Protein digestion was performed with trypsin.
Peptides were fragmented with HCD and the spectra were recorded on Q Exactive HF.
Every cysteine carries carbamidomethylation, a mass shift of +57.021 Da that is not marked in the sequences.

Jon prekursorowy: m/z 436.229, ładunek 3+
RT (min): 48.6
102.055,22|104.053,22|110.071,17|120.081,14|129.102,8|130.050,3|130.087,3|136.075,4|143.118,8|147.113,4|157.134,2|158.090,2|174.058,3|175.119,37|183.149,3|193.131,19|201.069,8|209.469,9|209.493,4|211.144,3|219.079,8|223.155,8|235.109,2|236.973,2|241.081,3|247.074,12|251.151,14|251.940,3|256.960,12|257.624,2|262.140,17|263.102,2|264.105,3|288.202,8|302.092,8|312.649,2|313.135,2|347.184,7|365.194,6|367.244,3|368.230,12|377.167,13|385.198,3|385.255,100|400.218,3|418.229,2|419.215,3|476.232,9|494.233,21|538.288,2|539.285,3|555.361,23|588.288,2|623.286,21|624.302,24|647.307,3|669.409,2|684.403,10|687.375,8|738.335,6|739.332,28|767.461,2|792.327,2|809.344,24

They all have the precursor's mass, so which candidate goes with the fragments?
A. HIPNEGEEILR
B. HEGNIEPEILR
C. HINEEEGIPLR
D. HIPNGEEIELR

(C)
b and y ions matched: 3 for A, 2 for B, 11 for C and 3 for D.

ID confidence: almost certain, 99%
Peak annotations: 175.119 [y1], 288.202 [y2], 385.255 [y3], 193.131 [y3²⁺], 555.361 [y5], 684.403 [y6], 251.151 [b2], 365.194 [b3], 494.233 [b4], 623.286 [b5], 809.344 [b7], 158.090 [y1-NH3], 367.244 [y3-H2O], 368.230 [y3-NH3], 347.184 [b3-H2O], 476.232 [b4-H2O], 223.155 [a2], 183.149 [int(IP-CO)], 211.144 [int(IP)], 102.055 [E immonium], 110.071 [H immonium]